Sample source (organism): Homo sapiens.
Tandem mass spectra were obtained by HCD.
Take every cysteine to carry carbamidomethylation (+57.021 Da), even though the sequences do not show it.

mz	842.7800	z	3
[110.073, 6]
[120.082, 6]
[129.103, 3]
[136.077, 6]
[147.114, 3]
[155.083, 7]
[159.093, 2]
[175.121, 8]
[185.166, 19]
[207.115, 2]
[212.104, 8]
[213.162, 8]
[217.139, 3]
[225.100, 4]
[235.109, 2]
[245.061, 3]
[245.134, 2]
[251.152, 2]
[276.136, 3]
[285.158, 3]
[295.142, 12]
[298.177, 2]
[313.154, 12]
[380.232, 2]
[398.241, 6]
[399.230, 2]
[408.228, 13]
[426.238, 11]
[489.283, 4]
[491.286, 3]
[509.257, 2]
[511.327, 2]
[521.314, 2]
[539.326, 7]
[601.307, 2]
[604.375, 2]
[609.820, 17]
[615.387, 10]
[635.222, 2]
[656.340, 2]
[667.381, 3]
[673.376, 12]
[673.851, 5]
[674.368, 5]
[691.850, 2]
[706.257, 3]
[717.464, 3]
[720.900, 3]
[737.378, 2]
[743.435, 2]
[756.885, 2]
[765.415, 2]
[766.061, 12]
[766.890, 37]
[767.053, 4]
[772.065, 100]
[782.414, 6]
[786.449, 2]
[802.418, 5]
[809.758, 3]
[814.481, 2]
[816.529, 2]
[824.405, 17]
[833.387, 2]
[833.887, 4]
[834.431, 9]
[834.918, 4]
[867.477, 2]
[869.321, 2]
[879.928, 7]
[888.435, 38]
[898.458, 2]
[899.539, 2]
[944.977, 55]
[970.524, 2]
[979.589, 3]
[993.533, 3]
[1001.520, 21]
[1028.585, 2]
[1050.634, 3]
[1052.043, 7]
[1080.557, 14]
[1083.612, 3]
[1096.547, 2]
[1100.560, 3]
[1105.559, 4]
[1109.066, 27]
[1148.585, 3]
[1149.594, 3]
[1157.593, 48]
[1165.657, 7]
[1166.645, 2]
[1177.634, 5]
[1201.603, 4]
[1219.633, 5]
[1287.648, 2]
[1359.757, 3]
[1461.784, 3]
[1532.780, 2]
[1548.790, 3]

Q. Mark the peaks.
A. 175.121 [y1 +R], 489.283 [y4 +SNL], 802.418 [y7 +PSE], 609.820 [y10^2+ +PYR], 673.851 [y11^2+ +Q], 1532.780 [y12 +W], 766.890 [y12^2+], 824.405 [y13^2+ +D], 888.435 [y14^2+ +Q], 944.977 [y15^2+ +I], 1001.520 [y16^2+ +I], 1052.043 [y17^2+ +T], 1080.557 [y18^2+ +G], 1109.066 [y19^2+ +G], 1157.593 [y20^2+ +P], 772.065 [y20^3+], 809.758 [y21^3+ +L], 213.162 [b2 +VL], 1201.603 [y10-17], 601.307 [y10-17^2+], 879.928 [y14-17^2+], 1100.560 [y19-17^2+], 1148.585 [y20-18^2+], 185.166 [a2], 155.083 [int PG], 212.104 [int PGG], 313.154 [int PGGT], 426.238 [int PGGTI], 539.326 [int PGGTII], 136.077 [imm(Y)], 159.093 [imm(W)]

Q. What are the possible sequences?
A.
#1 VLPGGTIIQDWQPYRPSESNLR (prob. 99%)